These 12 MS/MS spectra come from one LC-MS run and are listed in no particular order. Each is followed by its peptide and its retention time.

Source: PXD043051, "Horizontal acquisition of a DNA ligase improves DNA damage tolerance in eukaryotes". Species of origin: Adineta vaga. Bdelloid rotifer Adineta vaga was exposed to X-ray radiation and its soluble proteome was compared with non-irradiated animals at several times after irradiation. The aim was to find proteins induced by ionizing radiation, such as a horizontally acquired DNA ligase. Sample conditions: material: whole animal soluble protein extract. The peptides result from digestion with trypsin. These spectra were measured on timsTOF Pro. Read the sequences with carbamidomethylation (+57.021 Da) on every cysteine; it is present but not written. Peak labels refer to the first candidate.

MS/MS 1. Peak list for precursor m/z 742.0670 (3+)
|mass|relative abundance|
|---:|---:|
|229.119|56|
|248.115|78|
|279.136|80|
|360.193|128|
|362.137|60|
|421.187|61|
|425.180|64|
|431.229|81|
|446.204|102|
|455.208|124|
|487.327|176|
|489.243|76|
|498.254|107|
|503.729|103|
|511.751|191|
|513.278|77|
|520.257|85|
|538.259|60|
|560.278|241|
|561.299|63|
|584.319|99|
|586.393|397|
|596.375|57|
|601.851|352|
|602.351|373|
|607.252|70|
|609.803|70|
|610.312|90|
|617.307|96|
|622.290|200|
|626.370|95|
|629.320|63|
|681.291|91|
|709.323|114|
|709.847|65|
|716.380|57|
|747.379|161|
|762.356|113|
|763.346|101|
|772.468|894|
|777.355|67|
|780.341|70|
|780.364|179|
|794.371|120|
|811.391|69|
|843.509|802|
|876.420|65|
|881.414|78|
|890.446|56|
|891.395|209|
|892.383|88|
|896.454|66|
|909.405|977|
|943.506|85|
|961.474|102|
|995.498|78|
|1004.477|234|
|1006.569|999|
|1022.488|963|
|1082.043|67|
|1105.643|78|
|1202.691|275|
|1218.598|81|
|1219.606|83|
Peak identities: 487.327 y(4), 586.393 y(5) +V, 772.468 y(6) +W, 843.509 y(7) +A, 1006.569 y(8) +Y, 1105.643 y(9) +V, 1202.691 y(10) +P, 601.851 y(10)²⁺, 229.119 b(2) +EV, 622.290 b(5) +QQH, 709.323 b(6) +S, 780.364 b(7) +A, 909.405 b(8) +E, 455.208 b(8)²⁺, 1022.488 b(9) +L, 511.751 b(9)²⁺, 560.278 b(10)²⁺ +P, 1218.598 b(11) +V, 609.803 b(11)²⁺, 762.356 b(7)-H2O, 763.346 b(7)-NH3, 891.395 b(8)-H2O, 892.383 b(8)-NH3, 446.204 b(8)-H2O²⁺, 1004.477 b(9)-H2O, 811.391 b(14)-NH3²⁺, 881.414 a(8), 360.193 internal PVY, 421.187 internal YAW, 425.180 internal HSAE, 431.229 internal PVYA, 520.257 internal VYAW, 617.307 internal PVYAW, 716.380 internal PVYAWV, 602.351 y(10)²⁺ 13C, 1219.606 b(11) 13C
Top hit: EVQQHSAELPVYAWVNLIK 0.99
Eluted at 86.2 min

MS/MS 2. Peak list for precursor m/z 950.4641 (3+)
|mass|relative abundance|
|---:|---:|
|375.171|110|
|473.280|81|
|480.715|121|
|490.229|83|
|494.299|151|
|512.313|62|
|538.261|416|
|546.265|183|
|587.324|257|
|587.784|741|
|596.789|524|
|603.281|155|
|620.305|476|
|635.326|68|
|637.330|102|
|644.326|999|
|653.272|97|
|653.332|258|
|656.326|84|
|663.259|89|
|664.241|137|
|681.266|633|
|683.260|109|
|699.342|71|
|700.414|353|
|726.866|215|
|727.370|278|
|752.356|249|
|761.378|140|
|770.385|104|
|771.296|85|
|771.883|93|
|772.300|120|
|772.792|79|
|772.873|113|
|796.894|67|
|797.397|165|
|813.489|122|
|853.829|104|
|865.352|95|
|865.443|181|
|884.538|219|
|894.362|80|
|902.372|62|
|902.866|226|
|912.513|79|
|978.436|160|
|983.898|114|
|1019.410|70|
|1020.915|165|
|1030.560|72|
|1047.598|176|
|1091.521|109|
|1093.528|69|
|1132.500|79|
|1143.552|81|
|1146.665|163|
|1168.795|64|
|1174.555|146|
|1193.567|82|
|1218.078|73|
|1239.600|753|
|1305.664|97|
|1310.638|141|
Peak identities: 538.261 y(4), 637.330 y(5) +V, 752.356 y(6) +D, 865.443 y(7) +L, 1239.600 y(10) +PNY, 620.305 y(10)²⁺, 1310.638 y(11) +A, 699.342 y(12)²⁺ +S, 772.873 y(13)²⁺ +F, 681.266 b(6), 865.352 b(8) +PS, 978.436 b(9) +L, 1091.521 b(10) +I, 663.259 b(6)-H2O, 664.241 b(6)-NH3, 1174.555 b(11)-H2O, 653.272 a(6), 603.281 internal PNYLD
Top hit: CQSTGFPSLITIFSAPNYLDVYNNK 0.99
Eluted at 97.3 min

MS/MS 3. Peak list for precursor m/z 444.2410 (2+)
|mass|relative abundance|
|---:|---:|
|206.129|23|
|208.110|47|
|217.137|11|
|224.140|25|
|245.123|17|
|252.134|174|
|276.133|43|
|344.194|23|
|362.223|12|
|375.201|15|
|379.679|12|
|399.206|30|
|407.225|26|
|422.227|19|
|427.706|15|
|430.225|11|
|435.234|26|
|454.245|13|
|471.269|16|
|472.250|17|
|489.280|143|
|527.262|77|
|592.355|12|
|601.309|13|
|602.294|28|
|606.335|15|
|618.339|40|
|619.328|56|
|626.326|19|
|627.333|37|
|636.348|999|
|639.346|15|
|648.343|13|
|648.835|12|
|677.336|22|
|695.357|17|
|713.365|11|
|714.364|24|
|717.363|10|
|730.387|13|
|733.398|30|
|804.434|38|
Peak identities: 489.280 y(4), 636.348 y(5) +F, 733.398 y(6) +P, 252.134 b(3) +GPP, 399.206 b(4) +F, 527.262 b(5) +Q, 626.326 b(6) +V, 713.365 b(7) +S, 245.123 y(2)-NH3, 344.194 y(3)-NH3, 471.269 y(4)-H2O, 472.250 y(4)-NH3, 618.339 y(5)-H2O, 619.328 y(5)-NH3, 695.357 b(7)-H2O, 224.140 a(3), 435.234 precursor-H2O²⁺, 276.133 internal FQ, 375.201 internal FQV
Top hit: GPPFQVSR 0.98
Eluted at 45.2 min

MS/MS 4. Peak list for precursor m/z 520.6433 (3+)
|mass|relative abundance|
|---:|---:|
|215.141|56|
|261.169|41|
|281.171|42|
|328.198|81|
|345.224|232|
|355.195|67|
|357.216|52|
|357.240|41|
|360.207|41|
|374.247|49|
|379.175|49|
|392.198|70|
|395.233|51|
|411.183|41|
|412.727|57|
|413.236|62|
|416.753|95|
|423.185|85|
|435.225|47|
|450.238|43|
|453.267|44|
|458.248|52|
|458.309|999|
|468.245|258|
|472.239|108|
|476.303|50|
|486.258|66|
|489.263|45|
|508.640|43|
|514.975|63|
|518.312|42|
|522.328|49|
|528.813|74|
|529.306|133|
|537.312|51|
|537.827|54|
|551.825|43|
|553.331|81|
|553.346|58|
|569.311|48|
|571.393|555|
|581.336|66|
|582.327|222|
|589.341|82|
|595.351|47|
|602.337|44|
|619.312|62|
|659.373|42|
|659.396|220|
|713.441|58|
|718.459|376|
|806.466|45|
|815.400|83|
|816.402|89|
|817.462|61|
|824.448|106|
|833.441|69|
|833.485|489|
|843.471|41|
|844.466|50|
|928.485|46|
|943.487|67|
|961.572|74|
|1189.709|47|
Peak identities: 345.224 y(3) +VAR, 458.309 y(4) +L, 571.393 y(5) +L, 718.459 y(6) +F, 833.485 y(7) +D, 961.572 y(8) +K, 1189.709 y(10) +DI, 595.351 y(10)²⁺, 659.396 y(11)²⁺ +K, 486.258 b(4), 328.198 y(3)-NH3, 468.245 b(4)-H2O, 581.336 b(5)-H2O, 824.448 b(7)-H2O, 412.727 b(7)-H2O²⁺, 215.141 a(2), 514.975 precursor-NH3³⁺, 472.239 internal DIKD
Top hit: EIKDIKDFLLVAR 0.99
Eluted at 66.5 min

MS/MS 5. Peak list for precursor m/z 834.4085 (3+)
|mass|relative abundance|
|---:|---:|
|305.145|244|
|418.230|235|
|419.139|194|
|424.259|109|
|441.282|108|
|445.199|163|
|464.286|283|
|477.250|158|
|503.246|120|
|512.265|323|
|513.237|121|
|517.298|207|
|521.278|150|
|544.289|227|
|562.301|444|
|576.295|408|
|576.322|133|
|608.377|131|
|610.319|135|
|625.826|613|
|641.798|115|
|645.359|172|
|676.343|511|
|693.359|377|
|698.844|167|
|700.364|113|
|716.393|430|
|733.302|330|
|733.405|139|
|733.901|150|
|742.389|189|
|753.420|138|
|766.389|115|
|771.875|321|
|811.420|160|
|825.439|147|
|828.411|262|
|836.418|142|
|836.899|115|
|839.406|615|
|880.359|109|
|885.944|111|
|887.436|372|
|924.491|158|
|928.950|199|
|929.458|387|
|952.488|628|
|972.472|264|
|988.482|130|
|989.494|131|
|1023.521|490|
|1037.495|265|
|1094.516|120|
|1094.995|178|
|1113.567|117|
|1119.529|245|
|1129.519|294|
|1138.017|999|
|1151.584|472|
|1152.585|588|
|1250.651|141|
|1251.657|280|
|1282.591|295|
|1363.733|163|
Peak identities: 464.286 y(4), 693.359 y(7) +GGD, 887.436 y(9) +GH, 988.482 y(10) +T, 1119.529 y(11) +M, 1282.591 y(12) +Y, 641.798 y(12)²⁺, 771.875 y(14)²⁺ +FI, 828.411 y(15)²⁺ +I, 928.950 y(17)²⁺ +SN, 972.472 y(18)²⁺ +S, 1094.516 y(20)²⁺ +DE, 1138.017 y(21)²⁺ +S, 676.343 y(7)-NH3, 1129.519 y(21)-NH3²⁺, 419.139 internal SDES, 929.458 y(17)²⁺ 13C
Top hit: LLSDESSNIFIYMTGHGGDGFLK 0.99
Eluted at 86.6 min

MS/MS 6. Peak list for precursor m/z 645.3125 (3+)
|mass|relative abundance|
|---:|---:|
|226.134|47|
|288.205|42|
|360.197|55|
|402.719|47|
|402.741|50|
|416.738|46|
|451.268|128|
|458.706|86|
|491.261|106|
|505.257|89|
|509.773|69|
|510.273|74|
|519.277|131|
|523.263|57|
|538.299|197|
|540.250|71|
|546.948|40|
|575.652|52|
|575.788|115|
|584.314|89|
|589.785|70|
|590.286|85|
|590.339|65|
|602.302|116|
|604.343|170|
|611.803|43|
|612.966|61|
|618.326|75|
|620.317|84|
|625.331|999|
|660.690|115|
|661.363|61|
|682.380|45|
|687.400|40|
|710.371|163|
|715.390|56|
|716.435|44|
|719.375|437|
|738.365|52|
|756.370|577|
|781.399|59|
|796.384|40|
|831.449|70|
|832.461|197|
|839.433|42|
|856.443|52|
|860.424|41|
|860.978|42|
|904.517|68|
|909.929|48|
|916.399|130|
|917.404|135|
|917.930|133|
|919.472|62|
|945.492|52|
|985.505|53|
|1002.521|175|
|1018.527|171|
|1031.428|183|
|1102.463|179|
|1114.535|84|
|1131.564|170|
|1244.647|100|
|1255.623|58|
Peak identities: 288.205 y(2) +LR, 451.268 y(3) +Y, 226.134 y(3)²⁺, 538.299 y(4) +S, 625.331 y(5) +S, 756.370 y(6) +M, 916.399 y(7) +C, 458.706 y(7)²⁺, 1031.428 y(8) +D, 1102.463 y(9) +A, 917.930 y(16)²⁺, 505.257 b(5), 618.326 b(6) +L, 719.375 b(7) +T, 360.197 b(7)²⁺, 832.461 b(8) +I, 416.738 b(8)²⁺, 1018.527 b(10) +AD, 509.773 b(10)²⁺, 589.785 b(11)²⁺ +C, 738.365 y(6)-H2O, 590.339 a(6), 620.317 internal PNGHLT, 510.273 b(10)²⁺ 13C, 590.286 b(11)²⁺ 13C, 917.404 y(7) 13C
Top hit: VPNGHLTIADCMSSYLR 0.99
Eluted at 62.3 min

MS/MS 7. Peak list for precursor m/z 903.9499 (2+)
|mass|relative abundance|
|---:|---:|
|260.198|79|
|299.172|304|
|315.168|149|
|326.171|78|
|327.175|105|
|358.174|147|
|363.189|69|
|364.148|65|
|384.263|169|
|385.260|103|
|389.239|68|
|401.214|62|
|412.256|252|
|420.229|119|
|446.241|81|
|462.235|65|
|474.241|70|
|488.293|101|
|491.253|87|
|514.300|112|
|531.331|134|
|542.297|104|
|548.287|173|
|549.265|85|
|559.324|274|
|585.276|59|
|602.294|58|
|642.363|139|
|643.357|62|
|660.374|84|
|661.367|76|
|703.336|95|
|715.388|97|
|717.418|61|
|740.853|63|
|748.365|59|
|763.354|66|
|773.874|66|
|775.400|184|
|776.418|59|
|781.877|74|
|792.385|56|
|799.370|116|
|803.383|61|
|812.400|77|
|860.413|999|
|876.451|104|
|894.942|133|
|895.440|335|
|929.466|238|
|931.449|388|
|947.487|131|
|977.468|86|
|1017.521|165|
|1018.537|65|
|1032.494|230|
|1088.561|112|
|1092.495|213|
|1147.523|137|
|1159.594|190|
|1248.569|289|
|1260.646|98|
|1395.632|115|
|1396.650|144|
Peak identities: 260.198 y(2) +IK, 420.229 y(3) +C, 548.287 y(4) +Q, 661.367 y(5) +I, 775.400 y(6) +N, 977.468 y(8) +DS, 1092.495 y(9) +D, 781.877 y(13)²⁺, 474.241 b(4), 602.294 b(5) +Q, 715.388 b(6) +L, 585.276 b(5)-NH3, 812.400 b(7)-H2O, 446.241 a(4), 894.942 precursor-H2O²⁺, 895.440 precursor-NH3²⁺, 315.168 internal SNI, 358.174 internal TQQ
Top hit: IMTQQLDDSNIQCIK 0.90
Eluted at 47.4 min

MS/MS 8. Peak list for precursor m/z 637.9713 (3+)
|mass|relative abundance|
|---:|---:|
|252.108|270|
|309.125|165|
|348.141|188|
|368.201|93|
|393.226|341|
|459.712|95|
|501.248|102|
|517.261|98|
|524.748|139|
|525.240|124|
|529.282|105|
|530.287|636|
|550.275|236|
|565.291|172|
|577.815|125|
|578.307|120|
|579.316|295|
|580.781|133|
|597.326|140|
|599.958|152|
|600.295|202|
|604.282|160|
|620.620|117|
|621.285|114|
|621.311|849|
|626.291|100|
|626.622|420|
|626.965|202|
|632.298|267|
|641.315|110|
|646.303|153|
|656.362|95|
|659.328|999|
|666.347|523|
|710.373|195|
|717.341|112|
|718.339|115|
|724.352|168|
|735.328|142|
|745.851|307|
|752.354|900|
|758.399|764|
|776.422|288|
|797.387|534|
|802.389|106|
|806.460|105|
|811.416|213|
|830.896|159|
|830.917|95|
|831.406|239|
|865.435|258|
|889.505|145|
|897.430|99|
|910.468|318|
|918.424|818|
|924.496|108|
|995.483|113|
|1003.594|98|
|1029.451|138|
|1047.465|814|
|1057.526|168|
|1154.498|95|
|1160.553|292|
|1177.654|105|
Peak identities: 393.226 y(3) +FAR, 530.287 y(4) +H, 659.328 y(5) +E, 758.399 y(6) +V, 918.424 y(7) +C, 459.712 y(7)²⁺, 1047.465 y(8) +E, 1160.553 y(9) +L, 580.781 y(9)²⁺, 646.303 y(10)²⁺ +M, 717.341 y(12)²⁺ +AA, 745.851 y(13)²⁺ +G, 802.389 y(14)²⁺ +I, 830.896 y(15)²⁺ +G, 599.958 y(16)³⁺ +H, 252.108 b(2) +NH, 309.125 b(3) +G, 550.275 b(6) +IGA, 621.311 b(7) +A, 752.354 b(8) +M, 865.435 b(9) +L, 1154.498 b(11) +EC, 641.315 y(5)-H2O, 1029.451 y(8)-H2O, 604.282 b(7)-NH3, 735.328 b(8)-NH3, 724.352 a(8), 632.298 precursor-NH3³⁺, 600.295 y(16)³⁺ 13C
Top hit: NHGIGAAMLECVEHFAR 0.99
Eluted at 63.9 min

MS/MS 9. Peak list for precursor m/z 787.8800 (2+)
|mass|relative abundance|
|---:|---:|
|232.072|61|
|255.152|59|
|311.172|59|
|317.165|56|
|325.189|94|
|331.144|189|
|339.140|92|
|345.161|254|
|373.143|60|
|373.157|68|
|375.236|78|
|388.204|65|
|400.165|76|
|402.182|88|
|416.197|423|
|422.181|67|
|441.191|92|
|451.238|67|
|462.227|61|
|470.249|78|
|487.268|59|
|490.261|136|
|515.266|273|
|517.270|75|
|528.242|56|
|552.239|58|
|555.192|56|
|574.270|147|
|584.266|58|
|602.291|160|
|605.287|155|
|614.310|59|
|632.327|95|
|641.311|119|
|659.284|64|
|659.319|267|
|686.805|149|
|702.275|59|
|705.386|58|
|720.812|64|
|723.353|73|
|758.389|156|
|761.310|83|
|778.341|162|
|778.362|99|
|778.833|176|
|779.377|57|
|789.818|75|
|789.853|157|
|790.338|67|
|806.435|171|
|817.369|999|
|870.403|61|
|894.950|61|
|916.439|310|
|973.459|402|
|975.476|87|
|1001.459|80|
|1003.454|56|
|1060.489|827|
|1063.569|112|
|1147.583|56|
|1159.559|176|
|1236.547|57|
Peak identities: 375.236 y(3) +TVR, 490.261 y(4) +D, 605.287 y(5) +D, 817.369 y(7) +PD, 916.439 y(8) +V, 973.459 y(9) +G, 1060.489 y(10) +S, 1159.559 y(11) +V, 345.161 b(3) +ALC, 416.197 b(4) +A, 515.266 b(5) +V, 602.291 b(6) +S, 659.319 b(7) +G, 758.389 b(8) +V, 686.805 y(13)-H2O²⁺, 641.311 b(7)-H2O, 317.165 a(3), 388.204 a(4), 487.268 a(5), 331.144 internal CAV
Top hit: ALCAVSGVPDDDTVR 0.99
Eluted at 42.3 min

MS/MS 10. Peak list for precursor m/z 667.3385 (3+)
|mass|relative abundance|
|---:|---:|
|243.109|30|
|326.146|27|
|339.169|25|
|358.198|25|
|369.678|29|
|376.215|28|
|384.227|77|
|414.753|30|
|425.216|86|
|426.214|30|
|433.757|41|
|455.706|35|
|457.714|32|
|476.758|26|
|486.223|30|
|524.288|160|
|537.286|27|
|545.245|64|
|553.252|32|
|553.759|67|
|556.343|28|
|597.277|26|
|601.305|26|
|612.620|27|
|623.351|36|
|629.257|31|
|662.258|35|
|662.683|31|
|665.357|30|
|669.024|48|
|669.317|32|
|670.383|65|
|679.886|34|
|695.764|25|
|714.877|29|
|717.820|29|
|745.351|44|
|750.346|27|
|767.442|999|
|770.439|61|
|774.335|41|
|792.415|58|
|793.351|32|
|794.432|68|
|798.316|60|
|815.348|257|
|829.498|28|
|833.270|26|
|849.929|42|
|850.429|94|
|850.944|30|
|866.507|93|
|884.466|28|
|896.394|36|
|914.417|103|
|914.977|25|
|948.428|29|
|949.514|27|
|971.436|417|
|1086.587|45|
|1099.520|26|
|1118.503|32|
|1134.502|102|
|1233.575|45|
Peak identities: 556.343 y(5), 670.383 y(6) +N, 767.442 y(7) +P, 384.227 y(7)²⁺, 866.507 y(8) +V, 433.757 y(8)²⁺, 1086.587 y(10) +GY, 553.252 b(4), 815.348 b(6) +FD, 914.417 b(7) +V, 457.714 b(7)²⁺, 971.436 b(8) +G, 486.223 b(8)²⁺, 1134.502 b(9) +Y, 1233.575 b(10) +V, 798.316 b(6)-NH3, 896.394 b(7)-H2O, 326.146 internal PNN, 425.216 internal VPNN
Top hit: WHQTFDVGYVPNNVVPK 0.99
Eluted at 59.1 min

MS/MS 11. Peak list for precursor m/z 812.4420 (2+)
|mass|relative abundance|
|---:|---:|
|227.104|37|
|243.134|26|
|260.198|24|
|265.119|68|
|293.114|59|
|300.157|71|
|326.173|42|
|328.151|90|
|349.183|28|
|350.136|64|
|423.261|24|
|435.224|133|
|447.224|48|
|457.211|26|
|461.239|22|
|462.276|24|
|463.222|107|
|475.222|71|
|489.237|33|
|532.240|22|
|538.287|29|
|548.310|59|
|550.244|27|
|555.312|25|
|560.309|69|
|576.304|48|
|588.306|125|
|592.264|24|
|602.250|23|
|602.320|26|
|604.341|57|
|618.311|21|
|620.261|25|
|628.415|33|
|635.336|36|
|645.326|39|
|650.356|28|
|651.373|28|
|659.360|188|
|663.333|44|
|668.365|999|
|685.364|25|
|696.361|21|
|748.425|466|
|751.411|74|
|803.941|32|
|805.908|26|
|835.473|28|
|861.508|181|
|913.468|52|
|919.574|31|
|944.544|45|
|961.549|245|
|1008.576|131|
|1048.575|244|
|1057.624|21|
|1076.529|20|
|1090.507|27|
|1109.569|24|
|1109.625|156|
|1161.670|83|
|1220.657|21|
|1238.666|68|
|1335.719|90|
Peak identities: 349.183 y(3) +SSR, 462.276 y(4) +I, 604.341 y(6) +AA, 751.411 y(7) +F, 961.549 y(9) +PI, 1048.575 y(10) +S, 1161.670 y(11) +I, 243.134 b(2) +LE, 300.157 b(3) +G, 463.222 b(4) +Y, 576.304 b(5) +I, 663.333 b(6) +S, 645.326 b(6)-H2O, 435.224 a(4), 548.310 a(5), 803.941 precursor-NH3²⁺, 350.136 internal EGY, 461.239 internal YISP
Top hit: LEGYISPIFAAISSR 0.99
Eluted at 83.8 min

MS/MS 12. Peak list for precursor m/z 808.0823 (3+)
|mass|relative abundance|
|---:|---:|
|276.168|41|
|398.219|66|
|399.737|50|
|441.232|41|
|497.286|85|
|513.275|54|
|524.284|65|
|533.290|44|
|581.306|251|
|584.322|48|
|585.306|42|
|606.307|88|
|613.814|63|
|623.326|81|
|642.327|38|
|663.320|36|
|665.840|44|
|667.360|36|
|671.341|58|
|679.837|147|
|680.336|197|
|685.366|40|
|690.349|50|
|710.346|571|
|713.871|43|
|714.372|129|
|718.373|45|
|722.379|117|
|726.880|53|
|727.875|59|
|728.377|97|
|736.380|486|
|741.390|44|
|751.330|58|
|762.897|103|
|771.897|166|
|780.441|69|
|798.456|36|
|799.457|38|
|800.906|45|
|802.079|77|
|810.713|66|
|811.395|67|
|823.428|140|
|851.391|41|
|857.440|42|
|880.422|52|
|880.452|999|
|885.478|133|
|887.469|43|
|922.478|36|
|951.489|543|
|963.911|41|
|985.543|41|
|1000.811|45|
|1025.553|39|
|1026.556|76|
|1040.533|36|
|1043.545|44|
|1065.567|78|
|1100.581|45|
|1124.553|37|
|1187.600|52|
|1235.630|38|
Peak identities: 276.168 y(2) +TR, 524.284 y(4) +FT, 581.306 y(5) +G, 710.346 y(6) +E, 823.428 y(7) +I, 880.452 y(8) +G, 951.489 y(9) +A, 1235.630 y(12) +GNL, 690.349 y(14)²⁺ +GS, 398.219 b(3) +LFH, 497.286 b(4) +V, 584.322 b(5) +S, 685.366 b(6) +T, 798.456 b(7) +L, 885.478 b(8) +S, 1043.545 b(10) +SA, 1100.581 b(11) +G, 1187.600 b(12) +S, 679.837 b(14)²⁺ +GN, 736.380 b(15)²⁺ +L, 771.897 b(16)²⁺ +A, 1124.553 b(23)²⁺, 667.360 b(6)-H2O, 780.441 b(7)-H2O, 1025.553 b(10)-H2O, 513.275 b(10)-H2O²⁺, 585.306 b(12)-H2O²⁺, 613.814 b(13)-H2O²⁺, 727.875 b(15)-NH3²⁺, 762.897 b(16)-H2O²⁺, 802.079 precursor-H2O³⁺, 680.336 b(14)²⁺ 13C, 728.377 b(15)-NH3²⁺ 13C
Top hit: LFHVSTLSSAGSGNLAGIEGFTTR 0.99
Eluted at 70.6 min